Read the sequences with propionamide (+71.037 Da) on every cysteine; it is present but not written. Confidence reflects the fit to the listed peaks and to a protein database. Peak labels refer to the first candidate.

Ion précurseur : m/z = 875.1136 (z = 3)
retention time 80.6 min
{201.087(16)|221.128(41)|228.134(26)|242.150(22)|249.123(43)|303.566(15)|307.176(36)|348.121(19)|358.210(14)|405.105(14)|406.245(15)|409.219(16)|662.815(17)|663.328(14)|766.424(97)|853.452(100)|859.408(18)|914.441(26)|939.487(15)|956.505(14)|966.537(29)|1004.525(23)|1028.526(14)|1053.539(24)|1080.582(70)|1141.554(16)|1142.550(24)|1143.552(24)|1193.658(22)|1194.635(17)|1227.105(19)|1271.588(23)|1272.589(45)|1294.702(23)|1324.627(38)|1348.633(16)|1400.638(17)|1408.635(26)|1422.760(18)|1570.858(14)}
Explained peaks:
mz,ion
201.087,int(AE)
228.134,int(IN)
242.150,b3
348.121,int(AEM(ox))
358.210,int(PFL)
409.219,y3
766.424,y6
853.452,y7
859.408,b8
966.537,y8
1053.539,y18++
1080.582,y9
1193.658,y10
1227.105,y21++
1294.702,y11
Candidates:
- AVAEM(ox)VLEGHFQ(deam)TINLSPFLFSR (50%)
- AVAEM(ox)VLEGHFQTINLSPFLFSR as its M+1 isotope (10%)
Precursor neutral mass: 2622.319 Da

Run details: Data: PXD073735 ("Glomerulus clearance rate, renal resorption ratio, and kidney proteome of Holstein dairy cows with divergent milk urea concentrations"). The material is from Bos taurus. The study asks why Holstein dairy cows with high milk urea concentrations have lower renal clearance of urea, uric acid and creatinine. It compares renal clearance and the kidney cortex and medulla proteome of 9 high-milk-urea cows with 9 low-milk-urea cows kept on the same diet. The sample: strain: German Holstein; material: kidney cortex and medulla; medium: total mixed ration, 15% crude protein. Protein digestion was performed with trypsin. The mass spectrometer used for acquisition was Q Exactive HF.